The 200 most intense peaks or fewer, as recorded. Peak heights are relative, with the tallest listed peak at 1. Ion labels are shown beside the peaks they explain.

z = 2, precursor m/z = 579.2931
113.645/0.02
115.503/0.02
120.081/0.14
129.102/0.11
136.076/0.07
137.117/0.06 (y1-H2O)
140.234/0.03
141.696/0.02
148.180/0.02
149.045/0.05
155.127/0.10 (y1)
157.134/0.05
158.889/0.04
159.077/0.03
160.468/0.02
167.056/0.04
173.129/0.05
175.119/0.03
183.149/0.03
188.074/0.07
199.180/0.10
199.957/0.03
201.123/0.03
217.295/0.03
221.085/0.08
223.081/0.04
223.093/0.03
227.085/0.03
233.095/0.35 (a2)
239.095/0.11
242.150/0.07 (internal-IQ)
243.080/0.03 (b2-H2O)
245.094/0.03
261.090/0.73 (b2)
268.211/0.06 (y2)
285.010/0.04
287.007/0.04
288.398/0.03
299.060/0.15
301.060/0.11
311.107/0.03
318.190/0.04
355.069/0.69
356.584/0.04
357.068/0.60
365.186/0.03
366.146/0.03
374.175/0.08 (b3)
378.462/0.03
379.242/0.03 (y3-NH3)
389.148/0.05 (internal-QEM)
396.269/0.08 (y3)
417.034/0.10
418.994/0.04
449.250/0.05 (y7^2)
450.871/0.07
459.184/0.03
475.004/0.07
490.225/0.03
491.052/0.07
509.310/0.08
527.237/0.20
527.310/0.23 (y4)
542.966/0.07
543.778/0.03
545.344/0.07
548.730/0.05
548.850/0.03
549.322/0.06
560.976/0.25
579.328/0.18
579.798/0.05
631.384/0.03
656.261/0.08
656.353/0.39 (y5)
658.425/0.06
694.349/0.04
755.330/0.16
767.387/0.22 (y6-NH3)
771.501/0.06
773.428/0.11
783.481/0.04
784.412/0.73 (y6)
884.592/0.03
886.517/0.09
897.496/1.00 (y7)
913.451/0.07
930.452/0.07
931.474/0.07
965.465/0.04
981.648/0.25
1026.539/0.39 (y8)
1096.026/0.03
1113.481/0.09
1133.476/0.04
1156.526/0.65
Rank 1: MEIQEMQLK(+8) (confidence 0.60); or MELQEMQLK(+8) (confidence 0.35)

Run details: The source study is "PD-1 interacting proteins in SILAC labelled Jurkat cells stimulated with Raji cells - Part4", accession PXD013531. The sample comes from Homo sapiens. Sample conditions: strain: Jurkat T cells with heavy-labelled Raji B cells; material: PD-1-OST affinity-purified complexes from cell lysate; extract: Strep-Tactin affinity purification. The protein sample was treated with trypsin for digestion. For these measurements the instrument was Orbitrap Fusion Lumos. The software merged each recognised isotope cluster into one peak at charge 1.